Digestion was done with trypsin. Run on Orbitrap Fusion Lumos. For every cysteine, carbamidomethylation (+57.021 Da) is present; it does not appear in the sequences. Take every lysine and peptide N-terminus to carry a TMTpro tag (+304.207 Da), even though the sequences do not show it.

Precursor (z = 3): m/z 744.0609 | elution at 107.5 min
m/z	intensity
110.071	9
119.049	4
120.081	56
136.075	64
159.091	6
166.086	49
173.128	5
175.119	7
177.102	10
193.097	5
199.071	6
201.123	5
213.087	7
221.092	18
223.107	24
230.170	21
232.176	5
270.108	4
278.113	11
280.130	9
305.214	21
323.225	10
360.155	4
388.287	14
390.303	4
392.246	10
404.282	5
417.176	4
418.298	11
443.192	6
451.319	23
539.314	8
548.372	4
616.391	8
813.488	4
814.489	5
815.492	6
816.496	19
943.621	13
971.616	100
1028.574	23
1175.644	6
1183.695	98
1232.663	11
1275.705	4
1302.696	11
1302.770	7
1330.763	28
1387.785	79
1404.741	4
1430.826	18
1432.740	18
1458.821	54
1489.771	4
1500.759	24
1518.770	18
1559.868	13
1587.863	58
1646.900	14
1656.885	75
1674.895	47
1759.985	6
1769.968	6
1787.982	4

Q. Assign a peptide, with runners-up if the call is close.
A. SFKPDFGAESIYGGF
Confidence: 99%

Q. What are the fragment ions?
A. F immonium (120.081); Y immonium (136.075); y1 (166.086); int(SI-CO) (173.128); int(YG-CO) (193.097); int(SI) (201.123); int(PD) (213.087); int(YG) (221.092); y2 (223.107); int(YGG) (278.113); y3 (280.130); tag ion (305.214); int(PDF) (360.155); b1 (392.246); int(PDFG) (417.176); y4 (443.192); b2 (539.314); a3 (943.621); b3 (971.616); b5 (1183.695); a6 (1302.770); b6 (1330.763); b7 (1387.785); a8 (1430.826); b8 (1458.821); a9 (1559.868); b9 (1587.863); a10 (1646.900); b10-H2O (1656.885); b10 (1674.895); a11 (1759.985); b11-H2O (1769.968); b11 (1787.982)

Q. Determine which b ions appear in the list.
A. b1, b2, b3, b5, b6, b7, b8, b9, b10 and b11.